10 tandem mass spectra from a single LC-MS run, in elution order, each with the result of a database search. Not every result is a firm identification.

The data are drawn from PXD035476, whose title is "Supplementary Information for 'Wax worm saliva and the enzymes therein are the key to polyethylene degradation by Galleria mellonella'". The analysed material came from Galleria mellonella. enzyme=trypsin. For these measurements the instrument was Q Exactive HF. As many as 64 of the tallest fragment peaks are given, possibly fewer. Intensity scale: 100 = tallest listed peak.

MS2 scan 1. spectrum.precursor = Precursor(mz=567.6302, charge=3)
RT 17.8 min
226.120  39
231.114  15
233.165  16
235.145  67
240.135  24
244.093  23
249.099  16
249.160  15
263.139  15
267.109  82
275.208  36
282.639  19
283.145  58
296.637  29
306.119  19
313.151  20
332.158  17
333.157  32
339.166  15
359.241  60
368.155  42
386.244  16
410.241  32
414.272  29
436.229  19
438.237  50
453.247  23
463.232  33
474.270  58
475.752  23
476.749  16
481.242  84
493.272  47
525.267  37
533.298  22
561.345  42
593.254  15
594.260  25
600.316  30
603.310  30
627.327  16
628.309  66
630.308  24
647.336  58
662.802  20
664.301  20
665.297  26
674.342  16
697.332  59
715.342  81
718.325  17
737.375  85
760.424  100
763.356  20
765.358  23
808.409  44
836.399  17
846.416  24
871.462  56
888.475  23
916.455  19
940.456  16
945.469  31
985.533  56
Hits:
1) HETLFSPQLNEEKK with an M+1 precursor	confident
Share of listed intensity explained: 49%
Peaks accounted for:
  760.424 y6
  481.242 b4
  267.109 b2
  715.342 b6
  628.309 b5
  697.332 b6-H2O
  647.336 y5
  871.462 y7-NH3
  985.533 y8
  493.272 y8²⁺
  368.155 b3
  226.120 internal PQ
  275.208 y2
  463.232 b4-H2O
  600.316 a5
  630.308 y5-NH3
  453.247 a4
  888.475 y7
  244.093 internal NE
  533.298 y4
  313.151 internal SPQ
  436.229 y7-NH3²⁺
  332.158 internal FSP
  249.099 b2-H2O
  386.244 y3-H2O
  940.456 b8

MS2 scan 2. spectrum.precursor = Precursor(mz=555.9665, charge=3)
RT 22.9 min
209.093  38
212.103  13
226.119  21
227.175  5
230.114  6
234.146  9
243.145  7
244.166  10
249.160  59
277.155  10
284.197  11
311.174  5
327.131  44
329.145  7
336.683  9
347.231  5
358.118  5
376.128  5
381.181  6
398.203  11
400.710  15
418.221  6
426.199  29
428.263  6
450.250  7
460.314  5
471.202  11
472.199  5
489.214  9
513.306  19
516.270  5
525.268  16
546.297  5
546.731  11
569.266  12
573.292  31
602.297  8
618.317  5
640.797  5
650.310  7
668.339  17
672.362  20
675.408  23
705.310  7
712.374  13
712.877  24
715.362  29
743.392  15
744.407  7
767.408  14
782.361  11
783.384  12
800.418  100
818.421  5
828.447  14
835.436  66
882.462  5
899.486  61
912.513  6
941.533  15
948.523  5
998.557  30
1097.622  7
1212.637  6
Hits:
1) NKPNDVVVGAVGH(+57.02)FR	likely
Peaks accounted for:
  800.418 y7
  899.486 y8
  327.131 internal PND
  573.292 y4
  998.557 y9
  426.199 internal PNDV
  226.119 b2-NH3
  672.362 y5
  668.339 b6
  525.268 internal PNDVV
  400.710 y7²⁺
  743.392 y6
  767.408 b7
  712.374 y13²⁺
  212.103 internal PN
  569.266 b5
  783.384 y7-NH3
  336.683 y5²⁺
  329.145 internal NDV
  1097.622 y10
  450.250 y8²⁺
  243.145 b2
  1212.637 y11
  516.270 y3
  882.462 y8-NH3

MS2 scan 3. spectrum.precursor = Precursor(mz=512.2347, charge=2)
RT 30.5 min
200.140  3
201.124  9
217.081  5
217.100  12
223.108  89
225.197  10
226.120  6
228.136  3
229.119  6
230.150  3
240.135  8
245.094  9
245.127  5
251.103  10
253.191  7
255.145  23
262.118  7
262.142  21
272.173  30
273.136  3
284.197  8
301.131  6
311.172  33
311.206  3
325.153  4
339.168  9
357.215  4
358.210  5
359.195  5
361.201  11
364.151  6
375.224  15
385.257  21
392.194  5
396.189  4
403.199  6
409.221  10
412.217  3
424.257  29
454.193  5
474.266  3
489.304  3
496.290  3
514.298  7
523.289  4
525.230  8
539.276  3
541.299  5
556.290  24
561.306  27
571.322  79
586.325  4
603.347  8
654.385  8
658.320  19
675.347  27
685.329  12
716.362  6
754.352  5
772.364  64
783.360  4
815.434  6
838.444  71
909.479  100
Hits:
1) SYSEFFSR with an M+1 precursor	confident
Share of listed intensity explained: 24%
Peaks accounted for:
  223.108 a2
  772.364 y6
  556.290 y4
  685.329 y5
  409.221 y3
  251.103 b2
  364.151 internal SEF
  754.352 y6-H2O
  392.194 y3-NH3
  245.127 y2-NH3

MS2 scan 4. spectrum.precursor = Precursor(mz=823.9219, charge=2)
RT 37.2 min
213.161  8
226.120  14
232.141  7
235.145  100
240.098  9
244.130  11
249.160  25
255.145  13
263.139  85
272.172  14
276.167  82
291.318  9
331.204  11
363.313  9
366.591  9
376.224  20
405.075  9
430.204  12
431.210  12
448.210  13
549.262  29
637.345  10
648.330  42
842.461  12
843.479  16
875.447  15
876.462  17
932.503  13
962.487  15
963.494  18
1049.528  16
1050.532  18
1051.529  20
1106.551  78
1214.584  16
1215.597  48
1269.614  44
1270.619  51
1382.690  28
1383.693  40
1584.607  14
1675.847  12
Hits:
1) YVLYGSSNIVTGDTR with an M+2 precursor	confident
Share of listed intensity explained: 70%
Peaks accounted for:
  235.145 a2
  263.139 b2
  276.167 y2
  1106.551 y11
  1270.619 y12 iso1
  1269.614 y12
  648.330 y6
  1383.693 y13 iso1
  549.262 y5
  1382.690 y13
  376.224 b3
  1051.529 y10 iso2
  1050.532 y10 iso1
  963.494 y9 iso1
  1049.528 y10
  875.447 y8
  962.487 y9
  448.210 y4
  430.204 y4-H2O
  213.161 internal VL

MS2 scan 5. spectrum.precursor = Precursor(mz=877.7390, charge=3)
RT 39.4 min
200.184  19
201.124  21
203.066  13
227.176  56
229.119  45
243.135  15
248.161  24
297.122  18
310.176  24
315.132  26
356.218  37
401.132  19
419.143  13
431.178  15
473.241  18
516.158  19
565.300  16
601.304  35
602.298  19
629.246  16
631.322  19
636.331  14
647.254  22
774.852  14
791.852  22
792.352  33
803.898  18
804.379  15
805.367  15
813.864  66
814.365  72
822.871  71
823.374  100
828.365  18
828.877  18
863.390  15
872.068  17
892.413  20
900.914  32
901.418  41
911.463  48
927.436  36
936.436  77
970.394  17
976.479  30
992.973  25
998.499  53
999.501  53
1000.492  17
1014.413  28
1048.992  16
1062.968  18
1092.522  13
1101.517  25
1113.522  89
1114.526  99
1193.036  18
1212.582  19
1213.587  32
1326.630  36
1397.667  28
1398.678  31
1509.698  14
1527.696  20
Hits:
1) LDSDSEIAGVPPLHADGPGEAGPYTK and a potassium ion in place of a proton (+37.956 Da), position not fixed by the fragments	possible
Peaks accounted for:
  823.374 y16²⁺ iso1
  936.436 y19²⁺
  814.365 y16-NH3²⁺
  822.871 y16²⁺
  813.864 y16-H2O²⁺
  229.119 b2
  901.418 y18²⁺ iso1
  927.436 y19-H2O²⁺
  900.914 y18²⁺
  976.479 y10
  315.132 internal GEAG
  992.973 y20²⁺
  248.161 y2
  647.254 b6
  201.124 a2
  892.413 y18-NH3²⁺
  828.365 b16²⁺
  1193.036 y24-H2O²⁺
  872.068 precursor-NH3³⁺
  1048.992 y21-NH3²⁺
  629.246 b6-H2O
  565.300 y5
  863.390 y17-H2O²⁺
  804.379 y8-H2O
  805.367 y8-NH3
  431.178 b4
  636.331 y6
  1092.522 y22-NH3²⁺
  419.143 internal SDSE

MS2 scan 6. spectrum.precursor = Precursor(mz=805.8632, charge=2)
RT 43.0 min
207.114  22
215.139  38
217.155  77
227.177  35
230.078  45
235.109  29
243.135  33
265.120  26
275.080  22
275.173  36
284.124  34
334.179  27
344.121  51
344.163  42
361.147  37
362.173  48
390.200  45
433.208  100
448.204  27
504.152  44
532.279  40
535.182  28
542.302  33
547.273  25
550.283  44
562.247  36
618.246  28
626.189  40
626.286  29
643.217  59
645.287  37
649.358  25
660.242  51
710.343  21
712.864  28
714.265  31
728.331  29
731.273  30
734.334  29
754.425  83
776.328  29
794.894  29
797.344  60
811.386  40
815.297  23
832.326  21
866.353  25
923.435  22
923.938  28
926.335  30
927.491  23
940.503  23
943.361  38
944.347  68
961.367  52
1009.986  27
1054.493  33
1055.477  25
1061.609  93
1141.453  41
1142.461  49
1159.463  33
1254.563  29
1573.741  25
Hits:
1) DNNC(+57.02)GVATEPTYAVV with an M+1 precursor	confident
Share of listed intensity explained: 40%
Peaks accounted for:
  433.208 internal PTYA
  217.155 y2
  944.347 b9-NH3
  643.217 b6-NH3
  961.367 b9
  344.121 b3
  660.242 b6
  1142.461 b11-H2O iso1
  362.173 internal PTY
  230.078 b2
  504.152 b4
  344.163 internal PTY-H2O
  1141.453 b11-H2O
  532.279 internal PTYAV
  943.361 b9-H2O
  1159.463 b11
  731.273 b7
  334.179 internal YAV
  649.358 y6
  815.297 b8-NH3
  832.326 b8

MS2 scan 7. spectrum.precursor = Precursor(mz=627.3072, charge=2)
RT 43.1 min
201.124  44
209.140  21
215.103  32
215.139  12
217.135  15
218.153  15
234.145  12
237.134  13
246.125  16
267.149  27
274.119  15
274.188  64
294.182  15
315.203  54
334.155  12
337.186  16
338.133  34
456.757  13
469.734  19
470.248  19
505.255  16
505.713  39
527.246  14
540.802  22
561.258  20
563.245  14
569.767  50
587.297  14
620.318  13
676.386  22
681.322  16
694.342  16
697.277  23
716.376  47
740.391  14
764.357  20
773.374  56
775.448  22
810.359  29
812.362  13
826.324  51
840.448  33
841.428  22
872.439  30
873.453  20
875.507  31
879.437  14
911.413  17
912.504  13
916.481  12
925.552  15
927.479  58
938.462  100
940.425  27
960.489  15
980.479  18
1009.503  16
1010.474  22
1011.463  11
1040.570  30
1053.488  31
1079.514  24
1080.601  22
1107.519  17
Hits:
1) SLDPFDEIPAK plus a sodium ion in place of a proton (+21.982 Da), site not determined	probable
Peaks accounted for:
  938.462 y8
  315.203 y3
  826.324 b7
  201.124 b2
  1053.488 y9
  469.734 y8²⁺
  694.342 y6
  218.153 y2
  527.246 y9²⁺

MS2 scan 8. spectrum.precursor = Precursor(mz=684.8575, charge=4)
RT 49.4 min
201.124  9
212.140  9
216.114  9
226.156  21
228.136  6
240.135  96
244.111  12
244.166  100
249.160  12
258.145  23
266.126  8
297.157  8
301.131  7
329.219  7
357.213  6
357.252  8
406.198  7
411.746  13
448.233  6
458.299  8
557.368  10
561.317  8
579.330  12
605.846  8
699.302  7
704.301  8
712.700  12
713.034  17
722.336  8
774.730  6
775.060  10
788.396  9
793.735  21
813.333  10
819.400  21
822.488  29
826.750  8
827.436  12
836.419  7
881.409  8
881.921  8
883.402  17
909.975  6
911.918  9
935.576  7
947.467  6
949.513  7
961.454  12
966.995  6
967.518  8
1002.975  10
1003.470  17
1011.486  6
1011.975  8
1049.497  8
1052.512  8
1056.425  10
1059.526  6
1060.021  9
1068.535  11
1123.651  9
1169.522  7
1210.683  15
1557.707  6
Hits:
1) GTVVGWGFNHNDQLSSTLHQVTLPK with an M+1 precursor	likely
2) GTVVGWGFNHN(+0.98)DQLSSTLHQVTLPK	unlikely
Deamidation and a 13C precursor both add about 1 Da.
Peaks accounted for for the first candidate:
  244.166 y2
  240.135 b3-H2O
  822.488 y7
  258.145 b3
  226.156 y2-H2O
  713.034 y19³⁺ iso1
  1210.683 y11
  411.746 y7²⁺
  712.700 y19³⁺
  1068.535 y19²⁺
  775.060 y20³⁺ iso1
  557.368 y5
  1123.651 y10
  201.124 internal TV
  1060.021 y19-NH3²⁺
  605.846 y11²⁺
  458.299 y4
  266.126 internal HQ
  357.252 y3
  826.750 y22³⁺
  329.219 a4
  301.131 internal GWG
  935.576 y8
  228.136 internal QV
  357.213 b4
  774.730 y20³⁺

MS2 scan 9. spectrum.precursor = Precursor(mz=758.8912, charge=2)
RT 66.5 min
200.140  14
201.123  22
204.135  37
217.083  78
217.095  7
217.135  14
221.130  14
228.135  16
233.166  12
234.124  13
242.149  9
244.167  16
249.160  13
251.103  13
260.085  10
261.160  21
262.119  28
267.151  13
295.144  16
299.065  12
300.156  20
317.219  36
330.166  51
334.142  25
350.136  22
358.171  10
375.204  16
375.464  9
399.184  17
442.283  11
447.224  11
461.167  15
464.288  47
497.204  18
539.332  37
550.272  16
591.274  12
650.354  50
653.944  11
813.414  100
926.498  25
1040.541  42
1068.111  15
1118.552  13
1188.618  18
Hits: unidentified

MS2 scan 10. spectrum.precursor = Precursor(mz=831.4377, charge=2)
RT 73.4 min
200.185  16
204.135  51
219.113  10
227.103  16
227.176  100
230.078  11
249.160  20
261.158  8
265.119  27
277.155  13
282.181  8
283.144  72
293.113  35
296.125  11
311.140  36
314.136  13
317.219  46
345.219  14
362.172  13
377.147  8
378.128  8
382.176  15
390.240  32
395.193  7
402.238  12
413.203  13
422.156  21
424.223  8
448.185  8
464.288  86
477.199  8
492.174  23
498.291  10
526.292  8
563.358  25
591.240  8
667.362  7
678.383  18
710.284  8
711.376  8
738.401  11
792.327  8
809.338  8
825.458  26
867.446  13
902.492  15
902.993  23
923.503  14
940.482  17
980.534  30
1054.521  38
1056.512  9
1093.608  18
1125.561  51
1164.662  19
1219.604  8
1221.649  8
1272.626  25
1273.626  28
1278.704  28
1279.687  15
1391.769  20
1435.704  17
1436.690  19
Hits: no confident match